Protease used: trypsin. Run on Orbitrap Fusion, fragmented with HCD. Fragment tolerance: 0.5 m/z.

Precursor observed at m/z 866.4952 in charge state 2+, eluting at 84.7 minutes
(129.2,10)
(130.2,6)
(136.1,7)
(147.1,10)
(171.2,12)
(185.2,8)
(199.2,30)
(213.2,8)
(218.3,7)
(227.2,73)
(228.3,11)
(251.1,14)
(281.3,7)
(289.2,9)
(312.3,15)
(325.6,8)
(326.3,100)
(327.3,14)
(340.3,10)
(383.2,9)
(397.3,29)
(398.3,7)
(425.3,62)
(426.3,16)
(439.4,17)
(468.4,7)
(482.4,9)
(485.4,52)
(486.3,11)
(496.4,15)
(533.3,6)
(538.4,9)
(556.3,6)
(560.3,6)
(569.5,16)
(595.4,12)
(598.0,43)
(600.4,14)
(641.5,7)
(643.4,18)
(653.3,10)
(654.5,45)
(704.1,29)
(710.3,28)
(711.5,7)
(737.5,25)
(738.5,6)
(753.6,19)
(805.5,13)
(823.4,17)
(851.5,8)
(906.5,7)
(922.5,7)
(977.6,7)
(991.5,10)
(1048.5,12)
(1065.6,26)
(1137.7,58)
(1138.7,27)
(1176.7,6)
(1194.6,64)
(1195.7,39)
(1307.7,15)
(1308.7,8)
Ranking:
1) LLVVIGPCSIHDPVAAK	0.90
Peak annotations:
129.2 → y1-H2O
147.1 → y1
199.2 → a2
218.3 → y2
227.2 → b2
289.2 → y3
326.3 → b3
397.3 → a4
425.3 → b4
426.3 → b4 M+1
468.4 → y5-NH3
485.4 → y5
486.3 → y5 M+1
538.4 → b5
560.3 → y11-H2O(2+)
569.5 → y11(2+)
595.4 → b6
598.0 → y12(2+)
600.4 → y6
654.5 → y13(2+)
704.1 → y14(2+)
737.5 → y7
738.5 → y7 M+1
753.6 → y15(2+)
977.6 → b10-H2O
1137.7 → y11
1138.7 → y11 M+1
1176.7 → y12-H2O
1194.6 → y12
1195.7 → y12 M+1
1307.7 → y13
1308.7 → y13 M+1